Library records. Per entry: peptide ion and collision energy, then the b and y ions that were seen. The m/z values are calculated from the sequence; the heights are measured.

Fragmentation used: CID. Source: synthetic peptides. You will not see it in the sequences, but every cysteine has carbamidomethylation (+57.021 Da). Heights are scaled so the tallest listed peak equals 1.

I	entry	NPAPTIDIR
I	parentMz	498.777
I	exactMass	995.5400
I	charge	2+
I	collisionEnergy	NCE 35
# m/z, Height, Ion
175.119, 0.02, y1
212.103, 0.32, b2
258.661, 0.01, y4^2
283.140, 0.27, b3
288.203, 0.52, y2
309.184, 0.01, y5^2
357.711, 0.06, y6^2
380.193, 0.01, b4
393.229, 0.26, y7^2
403.230, 0.05, y3
441.756, 0.18, y8^2
481.241, 0.15, b5
516.314, 0.02, y4
594.325, 0.01, b6
617.362, 0.03, y5
709.352, 0.44, b7
714.414, 1.00, y6
785.452, 0.09, y7
822.436, 0.01, b8
882.504, 0.01, y8

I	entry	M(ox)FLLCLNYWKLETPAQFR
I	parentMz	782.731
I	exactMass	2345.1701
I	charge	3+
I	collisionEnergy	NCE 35
# m/z, Height, Ion
261.145, 0.03, y4^2
295.111, 0.18, b2
309.672, 0.03, y5^2
322.187, 0.03, y2
360.195, 0.02, y6^2
408.195, 0.50, b3
450.246, 0.02, y3
481.259, 0.03, y8^2
521.279, 0.15, b4
521.283, 0.15, y4
545.306, 0.09, y9^2
618.336, 0.76, y5
638.346, 0.17, y10^2
681.310, 0.10, b5
693.341, 0.06, b10^2
719.383, 0.65, y6
749.883, 0.31, b11^2
776.899, 0.01, y12^2
794.394, 0.10, b6
814.404, 0.24, b12^2
848.426, 0.32, y7
864.928, 0.21, b13^2
908.437, 0.06, b7
913.454, 1.00, b14^2
913.456, 1.00, y14^2
948.973, 0.04, b15^2
961.510, 0.30, y8
1013.002, 0.04, b16^2
1071.500, 0.09, b8
1100.075, 0.05, y17^2
1257.579, 0.15, b9
1275.684, 0.02, y10
1385.674, 0.03, b10
1498.759, 0.01, b11
1552.791, 0.01, y12
1627.801, 0.01, b12
1728.849, 0.01, b13

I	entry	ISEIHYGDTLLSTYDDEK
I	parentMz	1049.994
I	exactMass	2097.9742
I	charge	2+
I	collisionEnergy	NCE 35
# m/z, Height, Ion
330.166, 0.02, b3
391.182, 0.08, y3
443.250, 0.03, b4
506.209, 0.08, y4
542.264, 0.01, y9^2
565.280, 0.01, b10^2
580.309, 0.19, b5
650.301, 0.01, y11^2
665.338, 0.01, b12^2
669.273, 0.14, y5
678.812, 0.01, y12^2
715.862, 0.09, b13^2
743.372, 0.42, b6
760.344, 0.02, y13^2
770.320, 0.19, y6
797.393, 0.01, b14^2
800.394, 0.12, b7
828.873, 0.57, y14^2
854.907, 0.02, b15^2
857.352, 0.59, y7
885.415, 0.28, y15^2
912.420, 0.05, b16^2
915.421, 0.27, b8
949.936, 0.08, y16^2
970.436, 0.30, y8
976.942, 0.06, b17^2
993.452, 0.10, y17^2
1016.468, 0.13, b9
1083.520, 0.14, y9
1129.552, 0.21, b10
1184.568, 0.43, y10
1242.636, 0.53, b11
1299.595, 0.13, y11
1329.668, 0.12, b12
1356.617, 1.00, y12
1430.716, 0.05, b13
1519.680, 0.74, y13
1593.780, 0.07, b14
1656.739, 0.28, y14
1708.807, 0.14, b15
1769.823, 0.02, y15
1823.833, 0.34, b16
1898.865, 0.01, y16
1952.876, 0.04, b17
1985.897, 0.01, y17

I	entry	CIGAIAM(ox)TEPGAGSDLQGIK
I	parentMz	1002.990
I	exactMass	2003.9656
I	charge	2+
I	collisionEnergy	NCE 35
# m/z, Height, Ion
317.218, 0.02, y3
331.143, 0.02, b3
402.181, 0.04, b4
445.277, 0.01, y4
473.254, 0.01, y10^2
515.265, 0.06, b5
558.361, 0.04, y5
586.301, 0.03, y12^2
586.302, 0.03, b6
673.388, 0.03, y6
710.343, 0.01, y14^2
733.337, 0.05, b7
760.420, 0.03, y7
802.403, 0.01, y16^2
817.441, 0.15, y8
834.385, 0.05, b8
866.433, 0.07, y18^2
888.479, 0.04, y9
922.975, 0.01, y19^2
945.500, 0.23, y10
963.427, 0.41, b9
1042.553, 1.00, y11
1060.480, 0.02, b10
1117.502, 0.01, b11
1171.595, 0.16, y12
1188.539, 0.08, b12
1245.560, 0.02, b13
1272.643, 0.14, y13
1332.592, 0.01, b14
1419.678, 0.13, y14
1447.619, 0.03, b15
1490.716, 0.23, y15
1560.703, 0.02, b16
1603.800, 0.04, y16
1674.837, 0.01, y17
1688.762, 0.03, b17
1731.858, 0.01, y18
1745.783, 0.01, b18
1858.867, 0.02, b19

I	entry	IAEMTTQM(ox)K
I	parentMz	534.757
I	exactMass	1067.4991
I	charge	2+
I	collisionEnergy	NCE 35
# m/z, Height, Ion
185.128, 0.32, b2
262.131, 0.01, y4^2
294.148, 0.11, y2
312.655, 0.05, y5^2
314.171, 0.31, b3
378.175, 0.01, y6^2
422.207, 0.13, y3
442.696, 0.38, y7^2
445.212, 0.19, b4
478.215, 0.15, y8^2
523.254, 0.42, y4
546.259, 0.06, b5
624.302, 0.71, y5
647.307, 0.04, b6
755.343, 0.68, y6
775.365, 0.05, b7
884.385, 1.00, y7
922.401, 0.06, b8
955.422, 0.22, y8

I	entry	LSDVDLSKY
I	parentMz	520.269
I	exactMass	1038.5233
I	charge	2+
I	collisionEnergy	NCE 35
# m/z, Height, Ion
182.081, 0.46, y1
201.123, 0.28, b2
310.176, 0.19, y2
313.163, 0.01, y5^2
316.150, 0.27, b3
397.208, 0.33, y3
415.219, 0.24, b4
429.732, 0.17, b8^2
463.727, 0.01, y8^2
510.292, 0.28, y4
530.246, 0.15, b5
625.319, 0.93, y5
643.330, 0.28, b6
724.388, 0.26, y6
730.362, 0.26, b7
839.415, 1.00, y7
858.457, 0.97, b8
926.447, 0.33, y8

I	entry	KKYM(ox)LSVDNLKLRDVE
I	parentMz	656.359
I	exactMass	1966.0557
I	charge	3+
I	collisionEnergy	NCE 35
# m/z, Height, Ion
247.129, 0.06, y2
257.197, 0.05, b2
284.152, 0.02, b4^2
316.174, 0.02, y5^2
362.156, 0.02, y3
380.222, 0.09, y6^2
384.210, 0.01, b6^2
420.261, 0.05, b3
436.764, 0.09, y7^2
491.257, 0.08, b8^2
493.785, 0.46, y8^2
518.257, 0.15, y4
548.279, 0.12, b9^2
551.299, 0.10, y9^2
567.296, 0.06, b4
604.821, 0.13, b10^2
631.341, 0.48, y5
644.349, 0.25, y11^2
680.380, 0.04, b5
700.891, 0.09, y12^2
725.410, 0.13, b12^2
759.436, 0.39, y6
767.412, 0.05, b6
774.409, 0.15, y13^2
803.461, 0.04, b13^2
855.940, 1.00, y14^2
860.974, 0.14, b14^2
866.480, 0.07, b7
872.520, 0.10, y7
910.509, 0.47, b15^2
919.988, 0.94, y15^2
981.507, 0.17, b8
986.563, 0.08, y8
1095.550, 0.10, b9
1101.590, 0.05, y9
1200.658, 0.02, y10
1208.634, 0.05, b10
1287.690, 0.02, y11
1336.729, 0.01, b11
1400.774, 0.02, y12
1449.813, 0.01, b12
1547.810, 0.01, y13
1720.941, 0.01, b14

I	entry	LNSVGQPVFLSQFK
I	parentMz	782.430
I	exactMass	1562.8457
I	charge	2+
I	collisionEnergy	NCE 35
# m/z, Height, Ion
228.134, 0.01, b2
294.181, 0.02, y2
315.166, 0.02, b3
414.235, 0.02, b4
422.240, 0.02, y3
471.256, 0.02, b5
483.276, 0.01, y8^2
509.272, 0.17, y4
547.306, 0.06, y9^2
575.816, 0.01, y10^2
599.315, 0.12, b6
622.356, 0.10, y5
625.351, 0.02, y11^2
668.867, 0.15, y12^2
696.367, 0.01, b7
725.888, 0.02, y13^2
769.424, 0.20, y6
795.436, 0.03, b8
868.493, 0.02, y7
942.504, 0.03, b9
965.545, 1.00, y8
1055.588, 0.09, b10
1093.604, 0.11, y9
1142.620, 0.02, b11
1150.625, 0.49, y10
1249.694, 0.06, y11
1270.679, 0.02, b12
1336.726, 0.05, y12
1417.747, 0.02, b13

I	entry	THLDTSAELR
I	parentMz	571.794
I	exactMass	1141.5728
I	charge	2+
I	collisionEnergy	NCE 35
# m/z, Height, Ion
175.119, 0.01, y1
239.114, 0.41, b2
288.161, 0.17, y5^2
288.203, 0.17, y2
328.156, 0.01, b6^2
352.198, 0.23, b3
396.198, 0.01, y7^2
417.246, 0.02, y3
428.196, 0.01, b8^2
452.740, 0.01, y8^2
467.225, 0.09, b4
488.283, 0.03, y4
521.270, 0.25, y9^2
568.273, 0.01, b5
575.315, 0.01, y5
655.305, 0.02, b6
676.362, 0.16, y6
726.342, 0.01, b7
791.389, 0.50, y7
855.384, 0.14, b8
904.473, 1.00, y8
968.468, 0.02, b9
1041.532, 0.01, y9

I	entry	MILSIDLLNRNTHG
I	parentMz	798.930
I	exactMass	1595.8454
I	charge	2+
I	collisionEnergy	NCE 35
# m/z, Height, Ion
245.132, 0.01, b2
314.146, 0.10, y3
358.216, 0.07, b3
406.212, 0.03, y7^2
428.189, 0.05, y4
445.248, 0.04, b4
520.268, 0.04, y9^2
558.332, 0.03, b5
584.290, 0.08, y5
585.339, 0.11, b10^2
620.326, 0.23, y11^2
642.361, 0.07, b11^2
673.359, 0.11, b6
676.868, 0.30, y12^2
698.333, 0.32, y6
733.410, 0.11, y13^2
761.414, 1.00, b13^2
786.443, 0.16, b7
811.417, 0.13, y7
899.527, 0.01, b8
924.501, 0.31, y8
1013.570, 0.01, b9
1039.528, 0.28, y9
1152.612, 0.11, y10
1169.671, 0.07, b10
1239.644, 0.09, y11
1283.714, 0.06, b11
1352.728, 0.06, y12
1384.762, 0.19, b12

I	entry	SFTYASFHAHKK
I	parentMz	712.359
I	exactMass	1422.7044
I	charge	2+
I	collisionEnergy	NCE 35
# m/z, Height, Ion
235.108, 0.07, b2
275.208, 0.12, y2
336.155, 0.16, b3
384.219, 0.01, y6^2
412.267, 0.16, y3
427.735, 0.02, y7^2
463.254, 0.08, y8^2
471.211, 0.05, b8^2
483.304, 0.25, y4
499.219, 0.03, b4
544.785, 0.28, y9^2
570.256, 0.06, b5
575.259, 0.03, b10^2
595.309, 0.76, y10^2
620.363, 0.31, y5
639.307, 1.00, b11^2
657.288, 0.05, b6
668.844, 0.12, y11^2
767.431, 0.25, y6
804.356, 0.02, b7
854.463, 0.65, y7
925.500, 0.58, y8
941.415, 0.25, b8
1012.452, 0.25, b9
1088.564, 0.21, y9
1149.511, 0.30, b10
1189.611, 0.21, y10
1277.606, 0.15, b11

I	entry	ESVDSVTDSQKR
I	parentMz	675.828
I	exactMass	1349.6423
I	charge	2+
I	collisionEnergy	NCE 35
# m/z, Height, Ion
217.082, 0.02, b2
303.214, 0.05, y2
316.150, 0.01, b3
367.693, 0.07, y6^2
417.227, 0.03, y7^2
431.177, 0.10, b4
431.272, 0.10, y3
460.743, 0.53, y8^2
518.209, 1.00, b5
518.257, 1.00, y9^2
518.305, 1.00, y4
567.791, 0.28, y10^2
611.307, 0.27, y11^2
617.278, 0.05, b6
633.331, 0.26, y5
718.325, 0.02, b7
734.379, 0.89, y6
833.352, 0.31, b8
833.448, 0.31, y7
920.384, 0.44, b9
920.480, 0.44, y8
1035.506, 0.22, y9
1048.443, 0.01, b10
1134.575, 0.02, y10
1176.538, 0.02, b11

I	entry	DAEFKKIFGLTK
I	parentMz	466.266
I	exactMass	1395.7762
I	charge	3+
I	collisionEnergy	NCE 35
# m/z, Height, Ion
147.113, 0.04, y1
181.126, 0.01, y3^2
187.071, 0.26, b2
209.637, 0.01, y4^2
248.160, 0.05, y2
283.171, 0.07, y5^2
296.142, 0.01, b5^2
316.114, 0.13, b3
339.713, 0.14, y6^2
360.190, 0.02, b6^2
361.245, 0.06, y3
403.760, 0.15, y7^2
416.732, 0.24, b7^2
418.266, 0.43, y4
467.808, 0.01, y8^2
490.266, 0.03, b8^2
518.777, 0.04, b9^2
541.342, 0.46, y9^2
565.334, 0.60, y5
575.319, 0.05, b10^2
591.277, 0.02, b5
605.863, 1.00, y10^2
625.843, 0.12, b11^2
641.382, 0.11, y11^2
678.419, 0.18, y6
719.372, 0.13, b6
806.513, 0.09, y7
832.456, 0.04, b7
934.608, 0.01, y8
979.525, 0.01, b8
1036.546, 0.01, b9
1149.630, 0.01, b10

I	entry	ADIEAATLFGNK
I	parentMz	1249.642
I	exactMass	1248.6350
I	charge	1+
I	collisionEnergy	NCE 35
# m/z, Height, Ion
429.198, 0.03, b4
465.246, 0.28, y4
500.235, 0.04, b5
571.272, 0.06, b6
578.330, 0.22, y5
672.320, 0.14, b7
679.377, 0.32, y6
750.414, 0.19, y7
785.404, 0.16, b8
821.452, 0.37, y8
932.472, 0.16, b9
950.494, 0.12, y9
989.494, 0.05, b10
1063.578, 1.00, y10
1103.537, 0.05, b11
1178.605, 0.02, y11